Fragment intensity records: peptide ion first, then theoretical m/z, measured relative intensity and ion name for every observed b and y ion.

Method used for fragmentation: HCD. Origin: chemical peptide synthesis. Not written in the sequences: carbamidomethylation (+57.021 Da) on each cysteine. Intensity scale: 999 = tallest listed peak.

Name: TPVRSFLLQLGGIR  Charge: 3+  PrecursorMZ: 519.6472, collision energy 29
175.119 [70][y1] 199.108 [20][b2] 258.169 [60][y5++] 288.203 [20][y2]
298.176 [10][b3] 322.198 [40][y6++] 344.692 [80][b6++] 345.224 [80][y3]
378.740 [50][y7++] 401.235 [230][b7++] 402.246 [999][y4] 435.282 [20][y8++]
454.277 [20][b4] 457.777 [200][b8++] 515.330 [869][y5] 521.806 [260][b9++]
578.348 [40][b10++] 630.383 [20][y11++] 643.389 [579][y6] 679.917 [90][y12++]
688.378 [170][b6] 728.443 [90][y13++] 756.473 [130][y7] 801.462 [529][b7]
869.557 [20][y8] 914.546 [300][b8] 1042.604 [150][b9]

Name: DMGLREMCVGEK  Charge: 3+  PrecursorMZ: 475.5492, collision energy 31
147.113 [100][y1] 247.075 [50][b2] 276.155 [20][y2] 304.096 [10][b3]
333.177 [100][y3] 432.245 [50][y4] 504.734 [30][y8++] 561.276 [60][y9++]
589.786 [999][y10++] 592.276 [40][y5] 655.307 [30][y11++] 852.359 [10][y7]

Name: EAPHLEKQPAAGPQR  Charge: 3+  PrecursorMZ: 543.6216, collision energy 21
175.119 [130][y1] 201.087 [74][b2] 348.693 [999][y7++] 400.230 [37][y3]
412.722 [92][y8++] 457.252 [203][y4] 467.243 [370][b8++] 476.770 [55][y9++]
515.769 [37][b9++] 528.289 [333][y5] 541.291 [92][y10++] 548.283 [55][b5]
551.288 [315][b10++] 586.807 [203][b11++] 597.833 [130][y11++] 599.326 [111][y6]
615.317 [37][b12++] 666.363 [55][y12++] 677.325 [55][b6] 696.379 [648][y7]
714.889 [333][y13++] 805.420 [259][b7] 933.479 [240][b8]

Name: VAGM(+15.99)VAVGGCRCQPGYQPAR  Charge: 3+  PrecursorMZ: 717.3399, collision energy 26
171.113 [120][b2] 175.119 [10][y1] 228.134 [80][b3] 343.209 [30][y3]
375.170 [300][b4] 394.706 [70][y7++] 474.238 [150][b5] 545.275 [140][b6]
616.801 [30][y10++] 617.778 [20][b12++] 644.344 [80][b7] 681.807 [70][b13++]
696.817 [40][y11++] 701.365 [20][b8] 725.327 [150][y12++] 753.838 [919][y13++]
788.405 [170][y7] 803.372 [559][y14++] 838.891 [999][y15++] 888.425 [500][y16++]
916.464 [20][y8] 961.943 [50][y17++] 990.453 [360][y18++] 1025.972 [110][y19++]

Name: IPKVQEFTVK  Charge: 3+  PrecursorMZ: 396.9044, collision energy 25
147.113 [30][y1] 246.181 [10][y2] 347.229 [10][y3] 489.785 [80][y8++]
494.297 [20][y4] 538.311 [999][y9++] 623.340 [20][y5] 751.398 [40][y6]
850.467 [130][y7] 978.562 [20][y8]

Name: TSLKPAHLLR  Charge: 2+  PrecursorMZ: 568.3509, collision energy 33
175.119 [60][y1] 189.087 [70][b2] 288.203 [10][y2] 302.171 [10][b3]
353.722 [50][y6++] 401.287 [10][y3] 417.769 [110][y7++] 474.311 [30][y8++]
517.827 [30][y9++] 538.346 [30][y4] 609.383 [30][y5] 706.436 [999][y6]
834.531 [100][y7] 947.615 [40][y8]